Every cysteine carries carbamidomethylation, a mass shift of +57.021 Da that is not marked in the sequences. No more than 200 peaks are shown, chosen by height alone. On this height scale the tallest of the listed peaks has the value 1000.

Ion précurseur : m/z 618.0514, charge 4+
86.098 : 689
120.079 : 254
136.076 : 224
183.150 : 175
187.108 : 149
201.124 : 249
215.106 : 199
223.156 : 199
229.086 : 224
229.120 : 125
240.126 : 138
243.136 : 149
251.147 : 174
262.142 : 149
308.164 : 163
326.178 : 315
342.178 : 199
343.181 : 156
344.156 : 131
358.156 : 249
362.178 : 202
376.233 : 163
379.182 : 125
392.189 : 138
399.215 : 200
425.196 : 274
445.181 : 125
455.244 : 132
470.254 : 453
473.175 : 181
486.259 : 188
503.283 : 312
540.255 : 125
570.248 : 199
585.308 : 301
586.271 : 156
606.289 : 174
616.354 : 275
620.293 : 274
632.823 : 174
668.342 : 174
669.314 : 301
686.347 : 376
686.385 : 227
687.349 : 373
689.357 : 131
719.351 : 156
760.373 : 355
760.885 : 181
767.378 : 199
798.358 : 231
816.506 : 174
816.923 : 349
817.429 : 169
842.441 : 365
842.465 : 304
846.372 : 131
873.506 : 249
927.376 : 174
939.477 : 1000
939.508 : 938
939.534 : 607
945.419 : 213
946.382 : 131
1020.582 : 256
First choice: ETIEDVEEMLNNLPGVTSVHSR [90%]
Modifications: none; Calculated monoisotopic mass: 2468.1853 Da; Intensity explained: 30%; Backbone bonds with an ion: 6 of 21; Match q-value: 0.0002; Neutral mass: 2468.176 Da; Stretches of unproven order: E1-E8, M9-L13, G15-V16, S18-V19, H20-R22
Annotation:
m/z 939.508: y9
m/z 86.098: Imm-L/I
m/z 470.254: y9²⁺
m/z 686.347: y6
m/z 842.441: y8
m/z 585.308: y5
m/z 669.314: b6-H2O
m/z 798.358: b7-H2O
m/z 945.419: b8
m/z 399.215: y3
m/z 342.178: int(LNN)
m/z 570.248: b5-H2O
m/z 668.342: y6-H2O
m/z 927.376: b8-H2O

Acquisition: The biological material was derived from Homo sapiens. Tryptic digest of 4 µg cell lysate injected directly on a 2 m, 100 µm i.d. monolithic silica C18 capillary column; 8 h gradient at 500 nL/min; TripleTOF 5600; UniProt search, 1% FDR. The proteins underwent trypsin digestion. Which instrument? TripleTOF 5600.